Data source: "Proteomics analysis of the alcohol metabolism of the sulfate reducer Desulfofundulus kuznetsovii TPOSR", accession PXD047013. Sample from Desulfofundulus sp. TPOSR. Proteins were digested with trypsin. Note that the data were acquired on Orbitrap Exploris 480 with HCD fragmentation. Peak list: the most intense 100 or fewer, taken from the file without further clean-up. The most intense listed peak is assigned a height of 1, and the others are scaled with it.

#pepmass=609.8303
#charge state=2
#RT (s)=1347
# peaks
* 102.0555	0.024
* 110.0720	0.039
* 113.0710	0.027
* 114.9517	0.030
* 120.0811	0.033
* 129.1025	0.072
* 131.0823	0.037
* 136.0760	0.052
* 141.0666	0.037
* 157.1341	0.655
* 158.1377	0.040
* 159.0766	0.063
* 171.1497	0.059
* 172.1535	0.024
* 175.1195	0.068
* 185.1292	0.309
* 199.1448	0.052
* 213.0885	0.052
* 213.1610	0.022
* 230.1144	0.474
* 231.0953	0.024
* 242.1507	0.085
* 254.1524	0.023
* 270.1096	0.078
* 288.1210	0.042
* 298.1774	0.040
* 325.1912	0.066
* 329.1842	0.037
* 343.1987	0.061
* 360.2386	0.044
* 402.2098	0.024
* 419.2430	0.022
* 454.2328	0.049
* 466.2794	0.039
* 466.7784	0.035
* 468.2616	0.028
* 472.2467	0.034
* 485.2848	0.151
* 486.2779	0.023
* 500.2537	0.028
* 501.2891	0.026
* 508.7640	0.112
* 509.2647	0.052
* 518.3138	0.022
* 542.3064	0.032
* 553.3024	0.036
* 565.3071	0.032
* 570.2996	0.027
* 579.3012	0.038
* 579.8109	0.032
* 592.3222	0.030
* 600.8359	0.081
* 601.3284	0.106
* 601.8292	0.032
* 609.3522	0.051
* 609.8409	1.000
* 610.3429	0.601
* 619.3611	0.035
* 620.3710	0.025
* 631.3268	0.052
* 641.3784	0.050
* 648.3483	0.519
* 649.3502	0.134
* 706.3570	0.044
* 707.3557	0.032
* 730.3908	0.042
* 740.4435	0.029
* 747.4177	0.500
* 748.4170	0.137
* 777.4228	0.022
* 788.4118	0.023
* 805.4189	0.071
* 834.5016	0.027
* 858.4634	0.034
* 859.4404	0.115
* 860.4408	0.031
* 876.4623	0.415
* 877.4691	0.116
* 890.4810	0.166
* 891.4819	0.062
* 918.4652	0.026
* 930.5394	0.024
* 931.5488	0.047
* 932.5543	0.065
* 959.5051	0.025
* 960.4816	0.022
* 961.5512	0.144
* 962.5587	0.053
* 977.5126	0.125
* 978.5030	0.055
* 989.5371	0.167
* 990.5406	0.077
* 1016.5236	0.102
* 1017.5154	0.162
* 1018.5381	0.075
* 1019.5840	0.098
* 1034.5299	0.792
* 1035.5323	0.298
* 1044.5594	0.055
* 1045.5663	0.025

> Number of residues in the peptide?
It has 11 residues.

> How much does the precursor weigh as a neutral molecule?
Mass (neutral) 1217.646 Da, computed as (m/z − 1.00728) × 2.

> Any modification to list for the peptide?
No reportable modification.

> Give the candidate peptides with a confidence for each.
ALGTEVYRVPN - very high

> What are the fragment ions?
E immonium 102.06; GT-CO internal 131.08; Y immonium 136.08; GT-H2O internal 141.07; a_2 157.13; a_2 13C 158.14; GT internal 159.08; b_2 185.13; y_2-NH3 213.09; y_2 230.11; b_3 242.15; GTE-H2O internal 270.11; GTE internal 288.12; b_4-H2O 325.19; y_3 329.18; b_4 343.20; VYR internal 419.24; b_5-H2O 454.23; y_4-NH3 468.26; b_5 472.25; y_4 485.28; y_9-H2O++ 508.76; y_9-H2O++ 13C 509.26; VYRV internal 518.31; b_6-H2O 553.30; y_10-H2O++ 565.31; y_5-NH3 631.33; y_5 648.35; y_5 13C 649.35; y_6-NH3 730.39; y_6 747.42; y_6 13C 748.42; y_7-NH3 859.44; y_7-NH3 13C 860.44; y_7 876.46; y_7 13C 877.47; b_8 890.48; b_8 13C 891.48; y_8-H2O 959.51; y_8-NH3 960.48; a_9 961.55; a_9 13C 962.56; y_8 977.51; b_9 989.54; b_9 13C 990.54; y_9-H2O 1016.52; y_9 1034.53; y_9 13C 1035.53

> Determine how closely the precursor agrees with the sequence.
Theory gives m/z 609.8275; the error is then +4.6 ppm.

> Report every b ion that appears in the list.
b2, b3, b4, b5, b8 and b9.